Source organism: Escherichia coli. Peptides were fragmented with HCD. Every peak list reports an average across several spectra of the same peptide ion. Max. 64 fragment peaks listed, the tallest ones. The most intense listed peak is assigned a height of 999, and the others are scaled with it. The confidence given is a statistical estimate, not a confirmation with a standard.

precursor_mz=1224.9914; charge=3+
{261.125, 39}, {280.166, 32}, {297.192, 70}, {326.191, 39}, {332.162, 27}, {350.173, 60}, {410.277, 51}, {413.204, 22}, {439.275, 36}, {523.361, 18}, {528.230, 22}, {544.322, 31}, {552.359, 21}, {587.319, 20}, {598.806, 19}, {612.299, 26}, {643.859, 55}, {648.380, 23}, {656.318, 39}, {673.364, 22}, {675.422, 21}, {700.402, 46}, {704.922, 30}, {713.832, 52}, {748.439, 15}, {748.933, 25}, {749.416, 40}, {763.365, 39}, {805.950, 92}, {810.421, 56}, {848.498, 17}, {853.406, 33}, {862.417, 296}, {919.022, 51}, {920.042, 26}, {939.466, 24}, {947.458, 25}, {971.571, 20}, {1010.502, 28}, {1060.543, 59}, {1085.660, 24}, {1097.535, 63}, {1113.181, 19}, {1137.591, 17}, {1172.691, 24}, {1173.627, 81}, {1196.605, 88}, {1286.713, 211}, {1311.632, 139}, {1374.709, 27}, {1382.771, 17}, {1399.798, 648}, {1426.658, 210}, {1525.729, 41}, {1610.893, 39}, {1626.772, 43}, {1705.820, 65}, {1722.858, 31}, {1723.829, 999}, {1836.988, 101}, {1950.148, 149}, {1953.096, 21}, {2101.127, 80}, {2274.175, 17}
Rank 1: DISPQAPTHILIIPNILIPTVN[+0.9840]DVSAEHEQALGR [very strong]
Modifications: deamidation on N22
Formula: C163H266N44O52
Calculated monoisotopic mass: 3671.9523 Da
Backbone bonds with an ion: 20 of 33
Fragment ions: b4 at 413.20, internal PTVN[+0.9840]D at 528.23, y5 at 544.32, b11 2+ at 587.32, y11 2+ at 598.81, b6 at 612.30, b12 2+ at 643.86, y12 2+ at 656.32, y6 at 673.36, internal PTHILI at 675.42, b13 2+ at 700.40, y13 2+ at 713.83, b14 2+ at 748.93, y14 2+ at 763.37, b15 2+ at 805.95, y16-H2O 2+ at 853.41, y16 2+ at 862.42, y8 at 939.47, b9 at 947.46, y9 at 1010.50, b10 at 1060.54, y10 at 1097.54, y21 2+ at 1137.59, b11 at 1173.63, y11 at 1196.61, b12 at 1286.71, y12 at 1311.63, b13-NH3 at 1382.77, b13 at 1399.80, y13 at 1426.66, y14 at 1525.73, b15 at 1610.89, y15 at 1626.77, y16-H2O at 1705.82, y16 at 1723.83, precursor 2+ at 1836.99, b18 at 1950.15, y21 at 2274.18